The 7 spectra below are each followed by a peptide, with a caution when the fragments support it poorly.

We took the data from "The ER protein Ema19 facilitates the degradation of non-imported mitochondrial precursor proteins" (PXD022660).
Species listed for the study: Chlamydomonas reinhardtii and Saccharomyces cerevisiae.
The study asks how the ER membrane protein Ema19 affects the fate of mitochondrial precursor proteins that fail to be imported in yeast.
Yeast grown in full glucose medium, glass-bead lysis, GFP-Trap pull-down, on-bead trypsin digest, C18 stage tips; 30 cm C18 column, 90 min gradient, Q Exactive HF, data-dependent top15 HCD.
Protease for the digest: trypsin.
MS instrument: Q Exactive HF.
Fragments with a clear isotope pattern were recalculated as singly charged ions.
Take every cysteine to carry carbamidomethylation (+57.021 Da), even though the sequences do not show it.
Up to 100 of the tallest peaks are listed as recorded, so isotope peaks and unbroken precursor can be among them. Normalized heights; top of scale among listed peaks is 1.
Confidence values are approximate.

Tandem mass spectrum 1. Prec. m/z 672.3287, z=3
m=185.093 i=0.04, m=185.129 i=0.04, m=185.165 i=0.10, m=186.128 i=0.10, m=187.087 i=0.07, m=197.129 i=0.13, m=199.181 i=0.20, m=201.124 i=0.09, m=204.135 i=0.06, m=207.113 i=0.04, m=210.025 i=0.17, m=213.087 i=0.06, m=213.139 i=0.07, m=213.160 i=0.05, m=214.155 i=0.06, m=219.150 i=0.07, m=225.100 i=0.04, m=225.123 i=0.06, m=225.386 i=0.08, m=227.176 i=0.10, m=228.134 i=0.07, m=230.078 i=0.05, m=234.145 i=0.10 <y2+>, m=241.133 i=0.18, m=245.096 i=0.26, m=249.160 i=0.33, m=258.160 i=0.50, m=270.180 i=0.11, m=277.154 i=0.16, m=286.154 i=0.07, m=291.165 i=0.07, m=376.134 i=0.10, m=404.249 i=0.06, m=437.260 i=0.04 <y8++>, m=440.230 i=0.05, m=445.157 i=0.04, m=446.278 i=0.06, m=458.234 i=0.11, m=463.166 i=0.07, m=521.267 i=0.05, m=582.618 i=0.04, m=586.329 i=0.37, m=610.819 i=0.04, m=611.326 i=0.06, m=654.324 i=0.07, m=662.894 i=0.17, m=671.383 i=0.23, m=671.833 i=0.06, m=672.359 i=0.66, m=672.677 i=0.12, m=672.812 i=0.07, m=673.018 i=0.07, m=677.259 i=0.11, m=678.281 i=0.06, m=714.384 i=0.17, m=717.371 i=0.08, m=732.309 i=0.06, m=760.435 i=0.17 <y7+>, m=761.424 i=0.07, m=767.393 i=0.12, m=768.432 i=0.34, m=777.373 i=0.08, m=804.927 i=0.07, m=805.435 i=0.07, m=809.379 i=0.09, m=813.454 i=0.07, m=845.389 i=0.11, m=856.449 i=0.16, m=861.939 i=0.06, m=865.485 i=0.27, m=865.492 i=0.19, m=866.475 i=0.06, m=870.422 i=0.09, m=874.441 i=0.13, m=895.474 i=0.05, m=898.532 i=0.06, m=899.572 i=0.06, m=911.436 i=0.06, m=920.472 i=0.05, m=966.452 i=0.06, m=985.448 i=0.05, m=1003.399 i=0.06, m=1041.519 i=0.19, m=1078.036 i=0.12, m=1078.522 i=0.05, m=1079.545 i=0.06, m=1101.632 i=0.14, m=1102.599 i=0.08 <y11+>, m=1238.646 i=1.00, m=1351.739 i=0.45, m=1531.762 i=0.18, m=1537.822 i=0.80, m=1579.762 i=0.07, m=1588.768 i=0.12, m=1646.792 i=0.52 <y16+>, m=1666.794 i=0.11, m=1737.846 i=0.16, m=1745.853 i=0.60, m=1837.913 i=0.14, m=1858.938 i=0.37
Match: DGVPANETEGGDLLPGKMSK (confidence 45%)
Observed mass: 2013.964 Da

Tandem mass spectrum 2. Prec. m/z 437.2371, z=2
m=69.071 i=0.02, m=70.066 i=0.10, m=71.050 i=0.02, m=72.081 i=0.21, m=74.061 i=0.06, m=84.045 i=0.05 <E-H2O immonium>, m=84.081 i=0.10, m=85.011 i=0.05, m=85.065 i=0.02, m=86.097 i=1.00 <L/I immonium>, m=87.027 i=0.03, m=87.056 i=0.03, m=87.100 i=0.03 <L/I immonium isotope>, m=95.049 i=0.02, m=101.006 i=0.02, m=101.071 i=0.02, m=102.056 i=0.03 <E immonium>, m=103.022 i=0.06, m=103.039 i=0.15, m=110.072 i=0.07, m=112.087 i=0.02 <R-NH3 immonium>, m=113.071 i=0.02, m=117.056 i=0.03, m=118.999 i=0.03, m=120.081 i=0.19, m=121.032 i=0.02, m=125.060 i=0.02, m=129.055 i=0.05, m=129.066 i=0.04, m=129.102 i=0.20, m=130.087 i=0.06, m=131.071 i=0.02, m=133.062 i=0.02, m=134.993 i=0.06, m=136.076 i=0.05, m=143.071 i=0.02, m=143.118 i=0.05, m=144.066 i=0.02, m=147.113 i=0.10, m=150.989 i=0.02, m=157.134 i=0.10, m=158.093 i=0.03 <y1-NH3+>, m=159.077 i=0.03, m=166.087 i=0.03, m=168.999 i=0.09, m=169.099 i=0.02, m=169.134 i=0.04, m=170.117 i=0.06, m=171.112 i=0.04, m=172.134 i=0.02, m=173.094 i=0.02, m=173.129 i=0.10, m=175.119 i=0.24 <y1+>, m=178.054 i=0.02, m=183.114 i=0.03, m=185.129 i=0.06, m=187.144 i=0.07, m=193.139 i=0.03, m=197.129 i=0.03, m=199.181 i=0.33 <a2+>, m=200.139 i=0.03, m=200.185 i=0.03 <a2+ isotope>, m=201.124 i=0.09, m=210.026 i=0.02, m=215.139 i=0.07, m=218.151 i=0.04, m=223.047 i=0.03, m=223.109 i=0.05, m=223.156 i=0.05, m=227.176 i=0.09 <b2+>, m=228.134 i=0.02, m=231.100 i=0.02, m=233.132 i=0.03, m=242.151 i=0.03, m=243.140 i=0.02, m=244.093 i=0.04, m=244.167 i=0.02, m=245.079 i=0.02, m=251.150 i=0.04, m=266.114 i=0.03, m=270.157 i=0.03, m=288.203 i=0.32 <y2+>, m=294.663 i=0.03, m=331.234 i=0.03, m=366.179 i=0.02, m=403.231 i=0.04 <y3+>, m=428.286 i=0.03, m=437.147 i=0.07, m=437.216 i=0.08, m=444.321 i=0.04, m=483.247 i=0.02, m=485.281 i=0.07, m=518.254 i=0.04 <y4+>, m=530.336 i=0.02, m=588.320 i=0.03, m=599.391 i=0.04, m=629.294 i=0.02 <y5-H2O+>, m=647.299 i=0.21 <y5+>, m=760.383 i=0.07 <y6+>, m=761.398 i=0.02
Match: ILEDDLR (confidence 45%); or LLEDDLR (confidence 45%)
The I/L forms fit the peaks equally well.
Observed mass: 872.460 Da

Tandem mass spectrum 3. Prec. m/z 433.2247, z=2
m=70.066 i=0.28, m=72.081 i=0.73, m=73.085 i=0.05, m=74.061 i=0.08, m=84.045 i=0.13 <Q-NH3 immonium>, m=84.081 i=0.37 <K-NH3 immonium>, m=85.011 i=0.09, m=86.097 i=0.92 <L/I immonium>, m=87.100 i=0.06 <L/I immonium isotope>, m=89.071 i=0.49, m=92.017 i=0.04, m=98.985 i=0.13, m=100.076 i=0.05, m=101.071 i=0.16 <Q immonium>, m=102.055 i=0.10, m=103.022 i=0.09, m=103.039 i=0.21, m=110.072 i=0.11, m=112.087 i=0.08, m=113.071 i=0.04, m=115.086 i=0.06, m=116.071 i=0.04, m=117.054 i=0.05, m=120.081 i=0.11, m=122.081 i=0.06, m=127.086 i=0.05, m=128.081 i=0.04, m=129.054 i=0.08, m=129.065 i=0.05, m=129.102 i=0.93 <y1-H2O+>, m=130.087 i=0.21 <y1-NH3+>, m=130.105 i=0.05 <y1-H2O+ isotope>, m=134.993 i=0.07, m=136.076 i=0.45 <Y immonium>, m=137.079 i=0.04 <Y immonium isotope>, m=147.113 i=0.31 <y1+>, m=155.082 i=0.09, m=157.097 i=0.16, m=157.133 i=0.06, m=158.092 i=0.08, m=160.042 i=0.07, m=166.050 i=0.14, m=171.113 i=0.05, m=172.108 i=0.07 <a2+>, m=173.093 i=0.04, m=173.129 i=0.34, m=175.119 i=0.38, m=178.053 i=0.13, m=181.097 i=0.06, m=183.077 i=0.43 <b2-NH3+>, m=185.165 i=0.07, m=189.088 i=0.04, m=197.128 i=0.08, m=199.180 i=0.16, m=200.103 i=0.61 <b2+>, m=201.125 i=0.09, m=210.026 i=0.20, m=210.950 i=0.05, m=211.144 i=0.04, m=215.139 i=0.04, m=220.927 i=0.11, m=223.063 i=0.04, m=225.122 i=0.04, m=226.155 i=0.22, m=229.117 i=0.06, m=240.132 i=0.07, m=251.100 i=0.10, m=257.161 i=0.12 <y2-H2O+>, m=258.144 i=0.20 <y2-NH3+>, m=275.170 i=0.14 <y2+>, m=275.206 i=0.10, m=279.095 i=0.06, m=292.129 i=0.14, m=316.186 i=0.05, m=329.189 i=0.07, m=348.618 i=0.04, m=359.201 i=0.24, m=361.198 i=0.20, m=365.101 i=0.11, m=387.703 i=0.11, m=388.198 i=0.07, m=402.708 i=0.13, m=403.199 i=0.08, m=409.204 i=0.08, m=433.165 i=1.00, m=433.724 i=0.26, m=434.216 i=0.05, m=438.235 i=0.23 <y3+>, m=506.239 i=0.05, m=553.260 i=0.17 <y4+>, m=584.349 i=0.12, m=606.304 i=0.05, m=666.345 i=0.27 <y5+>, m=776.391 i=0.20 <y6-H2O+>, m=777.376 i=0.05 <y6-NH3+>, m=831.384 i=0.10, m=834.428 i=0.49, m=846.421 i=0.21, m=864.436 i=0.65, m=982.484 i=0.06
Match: AQLDYQK (confidence 90%)
Calculated monoisotopic mass: 864.4341 Da
Mass error: +0.8 ppm
Taxon: Saccharomyces cerevisiae
Observed mass: 864.435 Da

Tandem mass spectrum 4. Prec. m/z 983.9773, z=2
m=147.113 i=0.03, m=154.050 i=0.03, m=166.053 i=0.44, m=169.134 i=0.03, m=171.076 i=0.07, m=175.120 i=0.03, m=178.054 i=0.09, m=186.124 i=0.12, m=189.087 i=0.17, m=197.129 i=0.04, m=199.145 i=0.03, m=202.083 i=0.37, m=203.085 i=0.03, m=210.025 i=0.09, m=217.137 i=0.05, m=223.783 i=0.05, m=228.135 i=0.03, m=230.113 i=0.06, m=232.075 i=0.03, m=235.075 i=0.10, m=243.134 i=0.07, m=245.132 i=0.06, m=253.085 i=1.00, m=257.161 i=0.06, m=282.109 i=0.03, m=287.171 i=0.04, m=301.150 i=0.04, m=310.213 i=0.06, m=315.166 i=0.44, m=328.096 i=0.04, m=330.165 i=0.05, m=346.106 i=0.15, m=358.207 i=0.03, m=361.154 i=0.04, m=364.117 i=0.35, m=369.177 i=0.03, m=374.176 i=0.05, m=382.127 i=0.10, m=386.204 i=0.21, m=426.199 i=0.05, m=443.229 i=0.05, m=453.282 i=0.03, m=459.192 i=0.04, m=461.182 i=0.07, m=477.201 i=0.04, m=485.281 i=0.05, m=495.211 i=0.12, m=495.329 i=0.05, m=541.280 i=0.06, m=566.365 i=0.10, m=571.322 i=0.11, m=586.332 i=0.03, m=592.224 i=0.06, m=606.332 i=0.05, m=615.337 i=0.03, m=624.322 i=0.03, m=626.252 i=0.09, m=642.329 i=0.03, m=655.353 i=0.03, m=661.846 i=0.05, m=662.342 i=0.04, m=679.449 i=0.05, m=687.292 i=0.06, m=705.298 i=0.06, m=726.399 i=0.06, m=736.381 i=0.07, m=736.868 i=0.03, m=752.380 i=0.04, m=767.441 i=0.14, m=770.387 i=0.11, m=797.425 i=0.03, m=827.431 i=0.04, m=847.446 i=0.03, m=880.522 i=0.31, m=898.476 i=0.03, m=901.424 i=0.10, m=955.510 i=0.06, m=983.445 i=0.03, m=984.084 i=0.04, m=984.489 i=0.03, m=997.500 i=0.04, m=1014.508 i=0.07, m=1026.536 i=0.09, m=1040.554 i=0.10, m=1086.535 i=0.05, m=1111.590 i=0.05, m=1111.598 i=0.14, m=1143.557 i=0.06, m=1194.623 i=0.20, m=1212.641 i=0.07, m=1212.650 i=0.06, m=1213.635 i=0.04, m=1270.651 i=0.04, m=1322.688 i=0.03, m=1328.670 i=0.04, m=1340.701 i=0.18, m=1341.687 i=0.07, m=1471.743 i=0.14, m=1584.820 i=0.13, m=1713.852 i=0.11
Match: no peptide assigned
Observed mass: 1965.940 Da

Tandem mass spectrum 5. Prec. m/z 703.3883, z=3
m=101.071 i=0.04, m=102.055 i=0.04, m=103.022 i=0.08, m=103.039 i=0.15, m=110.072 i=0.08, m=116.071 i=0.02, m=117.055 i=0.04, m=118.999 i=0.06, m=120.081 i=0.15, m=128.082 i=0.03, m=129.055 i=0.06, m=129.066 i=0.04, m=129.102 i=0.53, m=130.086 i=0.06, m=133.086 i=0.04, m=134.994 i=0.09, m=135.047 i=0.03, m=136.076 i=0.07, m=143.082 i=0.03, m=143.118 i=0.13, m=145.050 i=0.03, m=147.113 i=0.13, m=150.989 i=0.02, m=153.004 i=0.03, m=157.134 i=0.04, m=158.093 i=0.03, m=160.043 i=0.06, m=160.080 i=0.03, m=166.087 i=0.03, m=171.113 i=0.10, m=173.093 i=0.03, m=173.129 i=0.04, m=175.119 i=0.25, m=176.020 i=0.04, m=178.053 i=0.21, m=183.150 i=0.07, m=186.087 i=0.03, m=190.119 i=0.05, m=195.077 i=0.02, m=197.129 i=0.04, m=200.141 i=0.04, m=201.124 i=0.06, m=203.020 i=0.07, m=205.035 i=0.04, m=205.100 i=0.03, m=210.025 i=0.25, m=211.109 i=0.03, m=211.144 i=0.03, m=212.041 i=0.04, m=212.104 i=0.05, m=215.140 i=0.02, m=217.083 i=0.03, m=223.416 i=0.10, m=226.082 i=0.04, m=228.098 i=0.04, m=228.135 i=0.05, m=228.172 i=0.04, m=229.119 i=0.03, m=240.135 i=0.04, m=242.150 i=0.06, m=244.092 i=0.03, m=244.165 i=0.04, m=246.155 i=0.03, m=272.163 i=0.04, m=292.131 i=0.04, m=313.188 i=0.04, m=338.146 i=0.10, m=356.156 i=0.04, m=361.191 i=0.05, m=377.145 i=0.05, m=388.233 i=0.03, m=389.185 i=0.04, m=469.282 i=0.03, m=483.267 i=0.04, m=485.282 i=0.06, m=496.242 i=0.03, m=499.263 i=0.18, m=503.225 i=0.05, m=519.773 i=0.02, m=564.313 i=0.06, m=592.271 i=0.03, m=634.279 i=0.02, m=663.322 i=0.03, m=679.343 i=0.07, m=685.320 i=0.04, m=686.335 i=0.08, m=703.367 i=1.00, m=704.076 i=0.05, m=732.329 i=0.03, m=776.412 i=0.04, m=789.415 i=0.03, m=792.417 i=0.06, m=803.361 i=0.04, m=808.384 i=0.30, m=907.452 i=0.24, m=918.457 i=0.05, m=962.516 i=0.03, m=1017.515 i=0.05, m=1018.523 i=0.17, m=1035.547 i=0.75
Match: unassigned
Observed mass: 2107.143 Da

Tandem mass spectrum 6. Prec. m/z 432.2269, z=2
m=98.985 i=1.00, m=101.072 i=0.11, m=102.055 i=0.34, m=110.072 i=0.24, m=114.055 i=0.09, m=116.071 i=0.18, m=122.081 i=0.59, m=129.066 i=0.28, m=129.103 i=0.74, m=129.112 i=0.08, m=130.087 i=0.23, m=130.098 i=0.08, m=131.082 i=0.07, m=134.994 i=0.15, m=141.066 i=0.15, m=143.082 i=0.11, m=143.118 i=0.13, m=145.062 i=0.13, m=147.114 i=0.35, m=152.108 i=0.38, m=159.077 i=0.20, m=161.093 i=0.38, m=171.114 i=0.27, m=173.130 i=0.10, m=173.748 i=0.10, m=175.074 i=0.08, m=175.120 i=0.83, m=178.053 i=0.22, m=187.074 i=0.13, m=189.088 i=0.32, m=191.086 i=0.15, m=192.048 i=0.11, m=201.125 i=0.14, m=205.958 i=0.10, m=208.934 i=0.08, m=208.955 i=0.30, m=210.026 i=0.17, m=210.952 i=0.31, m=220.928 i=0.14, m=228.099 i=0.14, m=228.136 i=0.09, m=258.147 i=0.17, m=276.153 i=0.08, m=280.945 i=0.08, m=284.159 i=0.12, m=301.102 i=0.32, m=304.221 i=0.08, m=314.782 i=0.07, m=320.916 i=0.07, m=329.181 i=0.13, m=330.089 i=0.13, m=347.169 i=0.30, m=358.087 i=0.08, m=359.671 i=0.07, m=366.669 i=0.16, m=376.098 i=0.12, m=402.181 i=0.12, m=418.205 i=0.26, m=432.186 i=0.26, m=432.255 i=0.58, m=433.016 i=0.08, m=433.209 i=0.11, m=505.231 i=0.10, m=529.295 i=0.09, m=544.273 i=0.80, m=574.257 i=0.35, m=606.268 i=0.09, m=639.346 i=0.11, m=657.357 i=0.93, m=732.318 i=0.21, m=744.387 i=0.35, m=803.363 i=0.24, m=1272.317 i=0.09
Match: not identified
Observed mass: 862.439 Da

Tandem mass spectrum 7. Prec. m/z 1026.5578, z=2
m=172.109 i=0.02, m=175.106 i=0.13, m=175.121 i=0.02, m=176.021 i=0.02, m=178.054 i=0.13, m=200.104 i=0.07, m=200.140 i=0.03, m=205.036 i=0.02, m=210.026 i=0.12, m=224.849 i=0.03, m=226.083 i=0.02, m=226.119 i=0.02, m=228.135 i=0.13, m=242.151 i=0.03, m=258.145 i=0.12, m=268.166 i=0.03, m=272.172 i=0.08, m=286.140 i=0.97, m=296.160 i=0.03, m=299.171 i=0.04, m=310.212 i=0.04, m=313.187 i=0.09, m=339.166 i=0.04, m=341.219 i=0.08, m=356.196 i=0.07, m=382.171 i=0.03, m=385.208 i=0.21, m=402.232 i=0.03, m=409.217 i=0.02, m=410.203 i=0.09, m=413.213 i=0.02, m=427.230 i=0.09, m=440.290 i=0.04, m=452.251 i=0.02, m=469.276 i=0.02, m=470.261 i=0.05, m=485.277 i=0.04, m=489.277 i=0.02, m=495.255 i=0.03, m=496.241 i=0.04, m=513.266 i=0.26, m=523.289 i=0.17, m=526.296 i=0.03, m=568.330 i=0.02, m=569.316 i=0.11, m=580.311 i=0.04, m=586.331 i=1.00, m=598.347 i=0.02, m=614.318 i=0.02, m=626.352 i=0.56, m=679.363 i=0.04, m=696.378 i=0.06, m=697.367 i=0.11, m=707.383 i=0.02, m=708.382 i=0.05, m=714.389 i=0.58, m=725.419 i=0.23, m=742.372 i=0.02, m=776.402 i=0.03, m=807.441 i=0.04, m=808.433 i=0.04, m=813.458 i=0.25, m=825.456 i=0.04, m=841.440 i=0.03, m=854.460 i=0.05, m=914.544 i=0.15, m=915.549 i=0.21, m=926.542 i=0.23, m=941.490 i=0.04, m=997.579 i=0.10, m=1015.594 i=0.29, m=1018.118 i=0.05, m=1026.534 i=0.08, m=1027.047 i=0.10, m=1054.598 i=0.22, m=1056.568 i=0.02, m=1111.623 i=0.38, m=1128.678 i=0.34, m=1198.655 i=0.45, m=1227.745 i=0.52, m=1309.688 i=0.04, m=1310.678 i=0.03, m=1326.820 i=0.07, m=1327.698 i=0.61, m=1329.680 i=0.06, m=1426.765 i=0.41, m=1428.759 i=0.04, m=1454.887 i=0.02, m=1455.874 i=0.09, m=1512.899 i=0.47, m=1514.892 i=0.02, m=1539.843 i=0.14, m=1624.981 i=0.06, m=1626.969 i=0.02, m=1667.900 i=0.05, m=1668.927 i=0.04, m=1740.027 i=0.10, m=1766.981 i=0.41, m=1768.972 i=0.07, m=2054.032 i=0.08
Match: no peptide assigned
Observed mass: 2051.101 Da